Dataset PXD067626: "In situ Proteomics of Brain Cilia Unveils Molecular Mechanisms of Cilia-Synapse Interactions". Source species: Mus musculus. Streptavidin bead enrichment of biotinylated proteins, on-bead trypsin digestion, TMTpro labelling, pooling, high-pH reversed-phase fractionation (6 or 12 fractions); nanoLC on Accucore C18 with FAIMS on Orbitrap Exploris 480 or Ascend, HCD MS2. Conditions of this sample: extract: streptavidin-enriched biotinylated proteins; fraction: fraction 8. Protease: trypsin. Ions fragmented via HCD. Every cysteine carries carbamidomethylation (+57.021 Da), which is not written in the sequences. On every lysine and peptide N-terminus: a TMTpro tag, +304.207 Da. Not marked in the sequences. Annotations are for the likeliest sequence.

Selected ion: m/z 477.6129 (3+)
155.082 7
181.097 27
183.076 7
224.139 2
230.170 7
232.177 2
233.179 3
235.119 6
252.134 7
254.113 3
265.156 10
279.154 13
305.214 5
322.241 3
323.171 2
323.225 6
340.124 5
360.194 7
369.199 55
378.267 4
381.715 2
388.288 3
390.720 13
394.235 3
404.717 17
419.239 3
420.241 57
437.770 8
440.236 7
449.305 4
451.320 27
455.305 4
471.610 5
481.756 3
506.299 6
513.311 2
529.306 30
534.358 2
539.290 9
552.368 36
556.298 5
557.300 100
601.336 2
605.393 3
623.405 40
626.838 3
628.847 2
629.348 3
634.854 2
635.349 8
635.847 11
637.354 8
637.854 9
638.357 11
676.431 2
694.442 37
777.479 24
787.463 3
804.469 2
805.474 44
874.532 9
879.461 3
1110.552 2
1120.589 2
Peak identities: y1 = 451.320, y2 = 552.368, y3 = 623.405, y4 = 694.442, y5 = 777.479, y6 = 874.532, y6^2 = 437.770, y7^2 = 506.299, b1 = 420.241, b2 = 557.300, b2^2 = 279.154, b4^2 = 369.199, b5^2 = 404.717, b6 = 879.461, b6^2 = 440.236, y2-H2O = 534.358, y3-H2O = 605.393, y4-H2O = 676.431, b2-H2O = 539.290, b4-H2O^2 = 360.194, b7-H2O^2 = 481.756, a2 = 529.306, prec-H2O^3 = 471.610, internal-T[-18.0106]A = 155.082, internal-PT[-18.0106] = 181.097, internal-HP = 235.119, internal-PT[-18.0106]A = 252.134, internal-PT[-18.0106]AA = 323.171, intact tag = 305.214
Interpretation: DHPT[-18.0106]AATK, probability 0.90
Modifications: dehydration on T4
Share of listed intensity explained: 73%
Bonds covered: 7 of 7
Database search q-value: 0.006
Stretches of unproven order: none